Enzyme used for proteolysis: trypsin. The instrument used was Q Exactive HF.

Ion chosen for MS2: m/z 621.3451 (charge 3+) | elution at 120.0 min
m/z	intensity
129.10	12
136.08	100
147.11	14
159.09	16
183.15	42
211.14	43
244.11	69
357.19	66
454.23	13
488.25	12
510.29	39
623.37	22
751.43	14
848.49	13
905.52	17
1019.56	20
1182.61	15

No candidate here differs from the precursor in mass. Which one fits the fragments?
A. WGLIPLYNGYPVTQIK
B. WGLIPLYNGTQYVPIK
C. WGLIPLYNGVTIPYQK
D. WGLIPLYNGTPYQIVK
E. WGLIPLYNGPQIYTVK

Answer E: WGLIPLYNGPQIYTVK. A count of matched b and y ions gives 8 for A, 8 for B, 8 for C, 8 for D and 10 for E.

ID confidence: 99%
Peaks accounted for:
imm(Y): 136.08
b2: 244.11
b3: 357.19
internal IP: 211.14
internal IP-28: 183.15
y4: 510.29
y5: 623.37
y9: 1019.56
y8: 905.52
imm(W): 159.09
y10: 1182.61
y1: 147.11
y6: 751.43
y7: 848.49
y1-18: 129.10
internal PLYN: 488.25